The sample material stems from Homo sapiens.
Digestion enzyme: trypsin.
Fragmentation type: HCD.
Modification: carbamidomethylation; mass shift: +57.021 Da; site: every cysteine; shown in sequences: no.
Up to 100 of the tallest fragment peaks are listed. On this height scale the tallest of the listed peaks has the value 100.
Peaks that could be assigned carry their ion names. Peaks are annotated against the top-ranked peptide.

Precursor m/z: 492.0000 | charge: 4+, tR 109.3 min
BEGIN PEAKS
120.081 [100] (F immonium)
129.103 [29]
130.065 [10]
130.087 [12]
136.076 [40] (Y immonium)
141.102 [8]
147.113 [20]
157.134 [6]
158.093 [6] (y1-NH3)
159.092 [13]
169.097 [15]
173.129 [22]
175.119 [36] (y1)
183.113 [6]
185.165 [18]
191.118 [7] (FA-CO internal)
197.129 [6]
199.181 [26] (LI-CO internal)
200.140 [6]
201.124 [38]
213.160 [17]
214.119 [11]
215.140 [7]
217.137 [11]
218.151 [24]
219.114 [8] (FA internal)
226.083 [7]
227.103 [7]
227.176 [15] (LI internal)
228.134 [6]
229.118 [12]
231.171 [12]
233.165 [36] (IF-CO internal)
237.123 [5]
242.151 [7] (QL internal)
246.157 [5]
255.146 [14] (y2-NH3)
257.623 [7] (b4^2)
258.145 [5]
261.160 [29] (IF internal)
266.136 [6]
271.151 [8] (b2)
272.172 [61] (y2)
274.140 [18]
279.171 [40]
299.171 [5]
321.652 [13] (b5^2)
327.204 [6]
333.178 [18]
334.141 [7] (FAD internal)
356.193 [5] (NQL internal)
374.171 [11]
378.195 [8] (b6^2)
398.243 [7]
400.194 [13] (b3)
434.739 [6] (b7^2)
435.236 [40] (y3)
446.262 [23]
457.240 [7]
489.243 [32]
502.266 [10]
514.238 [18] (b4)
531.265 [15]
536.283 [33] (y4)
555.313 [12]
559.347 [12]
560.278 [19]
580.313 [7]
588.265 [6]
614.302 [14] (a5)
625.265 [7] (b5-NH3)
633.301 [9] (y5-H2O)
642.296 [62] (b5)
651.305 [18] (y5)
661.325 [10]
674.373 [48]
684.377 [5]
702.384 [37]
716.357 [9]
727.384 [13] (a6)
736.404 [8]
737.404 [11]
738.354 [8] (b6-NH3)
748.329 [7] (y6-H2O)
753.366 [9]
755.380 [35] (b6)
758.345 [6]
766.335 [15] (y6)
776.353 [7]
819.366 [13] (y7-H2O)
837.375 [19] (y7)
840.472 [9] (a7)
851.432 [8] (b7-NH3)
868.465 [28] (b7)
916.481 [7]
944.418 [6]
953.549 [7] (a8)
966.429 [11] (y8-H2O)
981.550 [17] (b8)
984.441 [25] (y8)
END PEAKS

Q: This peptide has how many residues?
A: A total of 16 residues.

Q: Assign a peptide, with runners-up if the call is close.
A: RNENQLIIFADDTYPR
Match confidence: confident, 99%

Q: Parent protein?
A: Splicing factor 3B subunit 3 (SF3B3, Q15393), residues 1016 to 1031.